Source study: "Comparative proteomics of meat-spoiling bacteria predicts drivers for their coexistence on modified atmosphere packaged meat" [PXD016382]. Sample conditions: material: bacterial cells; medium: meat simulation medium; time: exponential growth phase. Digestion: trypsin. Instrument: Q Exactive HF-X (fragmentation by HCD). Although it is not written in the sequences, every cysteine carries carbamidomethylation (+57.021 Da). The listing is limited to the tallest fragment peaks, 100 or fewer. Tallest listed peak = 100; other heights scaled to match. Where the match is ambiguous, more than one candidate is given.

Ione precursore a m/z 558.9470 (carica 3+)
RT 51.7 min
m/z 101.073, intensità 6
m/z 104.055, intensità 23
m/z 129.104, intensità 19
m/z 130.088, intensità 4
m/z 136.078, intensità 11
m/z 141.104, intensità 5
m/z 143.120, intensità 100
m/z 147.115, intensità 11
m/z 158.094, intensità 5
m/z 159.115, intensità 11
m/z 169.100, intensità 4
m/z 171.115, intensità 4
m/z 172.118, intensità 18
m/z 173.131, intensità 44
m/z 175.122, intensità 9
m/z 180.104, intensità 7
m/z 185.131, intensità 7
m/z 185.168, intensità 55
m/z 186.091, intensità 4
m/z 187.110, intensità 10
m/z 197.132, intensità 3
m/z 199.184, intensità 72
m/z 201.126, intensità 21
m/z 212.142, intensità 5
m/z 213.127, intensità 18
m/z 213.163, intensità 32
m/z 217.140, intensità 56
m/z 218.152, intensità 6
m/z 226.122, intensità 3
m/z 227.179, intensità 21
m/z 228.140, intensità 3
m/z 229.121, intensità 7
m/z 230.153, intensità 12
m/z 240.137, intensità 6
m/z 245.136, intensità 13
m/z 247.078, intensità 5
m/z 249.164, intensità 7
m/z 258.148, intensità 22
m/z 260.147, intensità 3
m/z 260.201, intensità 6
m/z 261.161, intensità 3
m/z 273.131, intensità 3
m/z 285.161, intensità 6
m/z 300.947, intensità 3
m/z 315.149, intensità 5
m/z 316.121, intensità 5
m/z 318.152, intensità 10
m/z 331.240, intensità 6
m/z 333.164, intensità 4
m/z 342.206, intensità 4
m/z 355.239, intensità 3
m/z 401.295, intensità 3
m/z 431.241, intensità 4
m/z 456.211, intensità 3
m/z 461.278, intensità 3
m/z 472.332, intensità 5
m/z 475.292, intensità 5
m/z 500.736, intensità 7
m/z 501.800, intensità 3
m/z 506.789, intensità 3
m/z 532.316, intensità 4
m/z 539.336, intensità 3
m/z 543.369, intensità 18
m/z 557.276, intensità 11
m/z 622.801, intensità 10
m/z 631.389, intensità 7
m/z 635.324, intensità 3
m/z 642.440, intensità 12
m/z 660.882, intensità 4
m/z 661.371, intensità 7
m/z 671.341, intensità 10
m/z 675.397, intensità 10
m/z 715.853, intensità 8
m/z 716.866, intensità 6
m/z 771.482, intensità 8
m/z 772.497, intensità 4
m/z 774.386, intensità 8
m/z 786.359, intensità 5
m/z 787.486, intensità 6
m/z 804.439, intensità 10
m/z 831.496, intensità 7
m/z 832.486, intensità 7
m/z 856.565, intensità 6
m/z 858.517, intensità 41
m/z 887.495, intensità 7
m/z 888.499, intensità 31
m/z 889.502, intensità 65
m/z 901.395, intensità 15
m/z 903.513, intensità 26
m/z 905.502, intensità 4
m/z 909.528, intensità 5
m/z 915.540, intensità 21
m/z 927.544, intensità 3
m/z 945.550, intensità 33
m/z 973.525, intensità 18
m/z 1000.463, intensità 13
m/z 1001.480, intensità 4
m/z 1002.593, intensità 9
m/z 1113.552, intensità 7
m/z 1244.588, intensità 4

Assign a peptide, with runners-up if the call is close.
* MISVMLVDDHEMVR [99%]

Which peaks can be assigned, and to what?
- immonium M, 104.055
- y1-NH3, 158.094
- y1, 175.122
- a2, 217.140
- b2, 245.136
- b4, 431.241
- y8 2+, 500.736
- y9 2+, 557.276
- y10 2+, 622.801
- y5, 671.341
- y12 2+, 715.853
- y6, 786.359
- y7, 901.395
- y8, 1000.463
- y9, 1113.552
- y10, 1244.588

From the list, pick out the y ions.
y1, y5, y6, y7, y8, y9, y10 and y12.

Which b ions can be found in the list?
b2 and b4.